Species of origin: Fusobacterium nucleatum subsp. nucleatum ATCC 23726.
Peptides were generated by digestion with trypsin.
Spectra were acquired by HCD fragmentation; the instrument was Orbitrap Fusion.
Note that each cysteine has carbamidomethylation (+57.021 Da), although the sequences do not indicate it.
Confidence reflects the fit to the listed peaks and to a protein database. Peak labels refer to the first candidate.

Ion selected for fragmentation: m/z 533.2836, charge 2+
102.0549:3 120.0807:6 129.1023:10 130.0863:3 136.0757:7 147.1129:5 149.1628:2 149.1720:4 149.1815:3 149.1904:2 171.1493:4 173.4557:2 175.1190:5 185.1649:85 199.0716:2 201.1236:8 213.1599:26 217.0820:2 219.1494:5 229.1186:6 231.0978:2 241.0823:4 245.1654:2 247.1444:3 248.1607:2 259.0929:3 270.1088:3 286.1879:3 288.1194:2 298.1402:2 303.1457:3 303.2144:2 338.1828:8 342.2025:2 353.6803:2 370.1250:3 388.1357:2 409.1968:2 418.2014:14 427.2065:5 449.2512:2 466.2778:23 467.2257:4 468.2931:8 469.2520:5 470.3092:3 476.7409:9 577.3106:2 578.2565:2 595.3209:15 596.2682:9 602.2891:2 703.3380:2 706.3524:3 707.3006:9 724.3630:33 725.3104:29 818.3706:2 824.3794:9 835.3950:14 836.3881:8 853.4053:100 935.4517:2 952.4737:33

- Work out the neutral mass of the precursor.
  1064.553 Da, which is the difference m/z − 1.00728 multiplied by 2.

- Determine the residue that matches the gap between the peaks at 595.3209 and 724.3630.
  The distance between the peaks is 129.0421, which fits the residue mass of glutamate (E), 129.0426.

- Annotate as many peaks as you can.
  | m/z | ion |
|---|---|
| 147.1129 | y1+ +K |
| 303.2144 | y2+ +R |
| 466.2778 | y3+ +Y |
| 595.3209 | y4+ +E |
| 724.3630 | y5+ +E |
| 853.4053 | y6+ +E |
| 427.2065 | y6++ |
| 952.4737 | y7+ +V |
| 476.7409 | y7++ |
| 213.1599 | b2+ +IV |
| 342.2025 | b3+ +E |
| 129.1023 | y1-H2O+ |
| 130.0863 | y1-NH3+ |
| 286.1879 | y2-NH3+ |
| 449.2512 | y3-NH3+ |
| 577.3106 | y4-H2O+ |
| 706.3524 | y5-H2O+ |
| 353.6803 | y5-H2O++ |
| 835.3950 | y6-H2O+ |
| 418.2014 | y6-H2O++ |
| 935.4517 | y7-NH3+ |
| 185.1649 | a2+ |
| 201.1236 | VE-CO internal |
| 229.1186 | VE internal |
| 231.0978 | EE-CO internal |
| 241.0823 | EE-H2O internal |
| 259.0929 | EE internal |
| 370.1250 | EEE-H2O internal |
| 388.1357 | EEE internal |
| 578.2565 | EEYR internal |
| 102.0549 | Imm-E |
| 136.0757 | Imm-Y |

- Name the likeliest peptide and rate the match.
  IVEEEYRK (high)

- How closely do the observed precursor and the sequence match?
  Compared with the calculated m/z (533.2824), the error amounts to +2.3 ppm.

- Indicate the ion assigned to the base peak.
  Ion y6+ is the peak at m/z 853.4053: the last 6 residues (EEEYRK), charge 1+.

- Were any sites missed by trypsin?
  Yes: after R7 (1 in all).